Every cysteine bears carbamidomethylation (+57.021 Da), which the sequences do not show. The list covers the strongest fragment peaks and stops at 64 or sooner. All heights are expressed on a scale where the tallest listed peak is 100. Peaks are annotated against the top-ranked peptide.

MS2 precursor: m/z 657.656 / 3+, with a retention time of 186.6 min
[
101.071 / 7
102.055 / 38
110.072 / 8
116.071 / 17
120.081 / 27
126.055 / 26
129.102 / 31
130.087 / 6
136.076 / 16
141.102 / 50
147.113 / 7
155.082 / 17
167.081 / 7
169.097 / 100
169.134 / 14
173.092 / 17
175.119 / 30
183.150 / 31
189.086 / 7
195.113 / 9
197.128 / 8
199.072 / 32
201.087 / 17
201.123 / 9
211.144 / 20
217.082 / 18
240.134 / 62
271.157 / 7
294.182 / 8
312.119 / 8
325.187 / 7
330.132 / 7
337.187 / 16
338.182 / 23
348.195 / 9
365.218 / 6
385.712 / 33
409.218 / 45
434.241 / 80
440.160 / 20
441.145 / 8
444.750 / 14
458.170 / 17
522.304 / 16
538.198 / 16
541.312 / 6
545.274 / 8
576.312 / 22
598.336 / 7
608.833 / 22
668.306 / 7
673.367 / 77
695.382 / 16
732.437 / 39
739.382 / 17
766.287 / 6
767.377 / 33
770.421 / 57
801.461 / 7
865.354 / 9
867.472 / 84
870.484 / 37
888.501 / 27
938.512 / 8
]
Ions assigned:
ion	m/z
y8	867.472
y8++	434.241
y6	673.367
y4++	240.134
y7	770.421
imm(E)	102.055
y7++	385.712
b7-H3PO4	767.377
y1-H2O	129.102
imm(F)	120.081
y5	576.312
b4-H3PO4	458.170
y6++	337.187
b7	865.354
y9	938.512
y2	294.182
y1	147.113
b6-H3PO4	668.306
a1	101.071
b6	766.287
y1-NH3	130.087
Suggested sequence: QMS(ph)EPIVPAAPPPPQGFK
Probability correct: 99%
Formula: C87H136N21O27PS | Explained intensity: 44% | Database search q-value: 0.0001 | Source protein: ETS translocation variant 5 (ETV5, P41161) | Protein's organism: Homo sapiens

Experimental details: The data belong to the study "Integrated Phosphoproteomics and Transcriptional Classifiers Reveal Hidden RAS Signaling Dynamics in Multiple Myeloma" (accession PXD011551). organism=Homo sapiens. Recorded for this sample: health: multiple myeloma; strain: AMO-1; extract: phosphopeptide enrichment (Fe3+-IMAC). The digest was prepared with trypsin. Fragmentation: HCD; instrument: Q Exactive Plus.